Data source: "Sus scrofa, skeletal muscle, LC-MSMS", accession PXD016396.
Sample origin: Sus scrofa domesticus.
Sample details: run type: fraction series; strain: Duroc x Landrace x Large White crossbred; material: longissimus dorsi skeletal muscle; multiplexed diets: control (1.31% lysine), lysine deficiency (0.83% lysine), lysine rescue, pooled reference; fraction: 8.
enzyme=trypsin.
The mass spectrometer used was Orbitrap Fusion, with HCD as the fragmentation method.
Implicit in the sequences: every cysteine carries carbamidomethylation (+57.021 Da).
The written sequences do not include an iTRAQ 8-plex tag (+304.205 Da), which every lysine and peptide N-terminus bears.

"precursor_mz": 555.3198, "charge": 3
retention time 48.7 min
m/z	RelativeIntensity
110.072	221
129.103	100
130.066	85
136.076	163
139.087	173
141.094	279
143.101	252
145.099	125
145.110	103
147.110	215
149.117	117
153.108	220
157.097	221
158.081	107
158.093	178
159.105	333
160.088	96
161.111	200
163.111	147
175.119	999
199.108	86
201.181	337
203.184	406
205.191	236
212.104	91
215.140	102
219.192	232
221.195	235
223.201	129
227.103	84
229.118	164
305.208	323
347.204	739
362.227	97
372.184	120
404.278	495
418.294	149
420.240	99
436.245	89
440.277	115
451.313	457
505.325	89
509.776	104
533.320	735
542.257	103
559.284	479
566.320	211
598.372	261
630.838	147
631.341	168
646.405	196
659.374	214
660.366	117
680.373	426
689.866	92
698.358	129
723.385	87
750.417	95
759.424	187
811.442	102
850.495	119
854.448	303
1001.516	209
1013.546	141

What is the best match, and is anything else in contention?
VEIFGVRPDTAR
Chance of being right: 99%

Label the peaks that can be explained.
{"internal-GV-CO": 129.103, "internal-GV": 157.097, "y1-NH3": 158.093, "y1": 175.119, "y3": 347.204, "b1": 404.278, "y8++": 436.245, "a2": 505.325, "y9++": 509.776, "b2": 533.320, "y5-NH3": 542.257, "y5": 559.284, "y10++": 566.320, "y11++": 630.838, "y11++ iso1": 631.341, "b3": 646.405, "b9++": 659.374, "y6-NH3": 698.358, "b5": 850.495, "y8-NH3": 854.448, "y9-NH3": 1001.516}

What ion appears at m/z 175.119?
At m/z 175.119 the ion is y1, which denotes the last residue (R), charge 1+.

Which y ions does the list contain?
y1, y3, y5, y8, y9, y10 and y11.

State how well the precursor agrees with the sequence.
Error in ppm: +0.9 (calculated m/z 555.3193).